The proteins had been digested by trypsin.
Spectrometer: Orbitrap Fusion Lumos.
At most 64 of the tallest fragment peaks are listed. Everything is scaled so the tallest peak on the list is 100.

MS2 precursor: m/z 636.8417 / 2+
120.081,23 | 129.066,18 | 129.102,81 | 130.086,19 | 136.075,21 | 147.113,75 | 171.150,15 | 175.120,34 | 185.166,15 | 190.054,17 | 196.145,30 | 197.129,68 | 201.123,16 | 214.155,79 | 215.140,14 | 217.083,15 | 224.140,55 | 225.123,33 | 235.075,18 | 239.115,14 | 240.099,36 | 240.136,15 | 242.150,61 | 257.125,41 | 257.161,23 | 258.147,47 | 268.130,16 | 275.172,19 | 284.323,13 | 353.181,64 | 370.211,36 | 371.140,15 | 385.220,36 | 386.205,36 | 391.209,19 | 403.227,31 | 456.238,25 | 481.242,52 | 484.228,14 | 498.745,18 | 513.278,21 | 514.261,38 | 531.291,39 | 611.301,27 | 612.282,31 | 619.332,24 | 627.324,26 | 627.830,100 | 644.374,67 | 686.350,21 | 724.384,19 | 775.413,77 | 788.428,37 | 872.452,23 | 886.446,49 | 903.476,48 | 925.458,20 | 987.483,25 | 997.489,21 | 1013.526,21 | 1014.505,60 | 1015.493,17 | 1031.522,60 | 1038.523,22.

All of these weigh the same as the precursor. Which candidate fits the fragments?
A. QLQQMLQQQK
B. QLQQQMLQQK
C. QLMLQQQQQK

Answer: A

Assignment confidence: 99%
What each peak is:
y1-H2O	129.10
y1-NH3	130.09
y1	147.11
a2	214.16
b2-H2O	224.14
b2-NH3	225.12
b2	242.15
int(QQ)	257.13
y2-H2O	257.16
y2-NH3	258.15
y2	275.17
b3-NH3	353.18
b3	370.21
y3-H2O	385.22
y3-NH3	386.21
y3	403.23
b4-NH3	481.24
y4-H2O	513.28
y4-NH3	514.26
y4	531.29
b5-H2O	611.30
b5-NH3	612.28
precursor-H2O++	627.83
y5	644.37
b6-H2O	724.38
y6	775.41
y7-NH3	886.45
y7	903.48
y8-NH3	1014.51
y8	1031.52